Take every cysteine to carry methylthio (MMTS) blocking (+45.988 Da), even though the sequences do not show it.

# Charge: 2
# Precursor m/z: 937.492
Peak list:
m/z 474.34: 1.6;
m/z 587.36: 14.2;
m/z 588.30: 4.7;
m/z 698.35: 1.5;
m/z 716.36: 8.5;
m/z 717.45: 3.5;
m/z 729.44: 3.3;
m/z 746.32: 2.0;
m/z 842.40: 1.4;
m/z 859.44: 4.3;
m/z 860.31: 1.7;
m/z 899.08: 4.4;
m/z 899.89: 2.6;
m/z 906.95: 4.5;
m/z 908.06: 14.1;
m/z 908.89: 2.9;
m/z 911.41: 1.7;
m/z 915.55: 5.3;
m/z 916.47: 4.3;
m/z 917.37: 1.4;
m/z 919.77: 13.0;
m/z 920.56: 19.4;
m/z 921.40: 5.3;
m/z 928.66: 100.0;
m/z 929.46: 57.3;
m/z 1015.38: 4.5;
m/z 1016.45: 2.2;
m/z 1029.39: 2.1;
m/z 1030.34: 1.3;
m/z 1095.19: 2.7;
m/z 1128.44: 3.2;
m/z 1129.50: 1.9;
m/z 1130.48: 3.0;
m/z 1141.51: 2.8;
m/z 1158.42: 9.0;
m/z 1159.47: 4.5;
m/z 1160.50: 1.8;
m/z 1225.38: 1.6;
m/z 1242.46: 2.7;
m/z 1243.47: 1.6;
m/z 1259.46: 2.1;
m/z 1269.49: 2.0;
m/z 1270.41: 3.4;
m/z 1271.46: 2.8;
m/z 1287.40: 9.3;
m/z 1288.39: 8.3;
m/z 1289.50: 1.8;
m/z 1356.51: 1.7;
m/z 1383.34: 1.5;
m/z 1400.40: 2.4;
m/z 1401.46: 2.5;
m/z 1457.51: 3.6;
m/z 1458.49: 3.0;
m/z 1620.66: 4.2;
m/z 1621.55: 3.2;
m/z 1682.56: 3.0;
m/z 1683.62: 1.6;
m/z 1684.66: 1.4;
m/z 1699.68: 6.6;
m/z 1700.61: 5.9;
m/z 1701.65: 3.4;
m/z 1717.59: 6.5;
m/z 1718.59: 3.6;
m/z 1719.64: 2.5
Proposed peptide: RPYTNNLGLEELGIER (prob. 0.99)
Modifications: none
Monoisotopic mass: 1872.9694 Da
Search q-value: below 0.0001
Fragment matches:
| m/z | ion |
|---|---|
| 587.36 | y5 |
| 716.36 | y6 |
| 1015.38 | y9 |
| 1128.44 | y10 |
| 1242.46 | y11 |
| 1620.66 | y14 |
| 1717.59 | y15 |
| 1029.39 | b9 |
| 1158.42 | b10 |
| 1287.40 | b11 |
| 1400.40 | b12 |
| 1141.51 | b10-NH3 |
| 1269.49 | b11-H2O |
| 1270.41 | b11-NH3 |
| 1682.56 | b15-NH3 |
| 1130.48 | a10 |
| 1259.46 | a11 |
| 928.66 | precursor-H2O^2 |
| 588.30 | y5 iso1 |
| 717.45 | y6 iso1 |
| 1016.45 | y9 iso1 |
| 1030.34 | b9 iso1 |
| 1129.50 | y10 iso1 |
| 1159.47 | b10 iso1 |
| 1243.47 | y11 iso1 |
| 1271.46 | b11-NH3 iso1 |
| 1288.39 | b11 iso1 |
| 1401.46 | b12 iso1 |
| 1621.55 | y14 iso1 |
| 1683.62 | b15-NH3 iso1 |
| 1718.59 | y15 iso1 |

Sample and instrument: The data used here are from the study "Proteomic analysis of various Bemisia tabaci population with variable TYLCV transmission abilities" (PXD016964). The sample derives from Bemisia tabaci. Experimental condition: material: whole adult insects; medium: cotton seedlings. The protein sample was treated with trypsin for digestion. Instrument used: LTQ Orbitrap Velos. Fragments were measured at unit resolution, so match them within 0.5 m/z.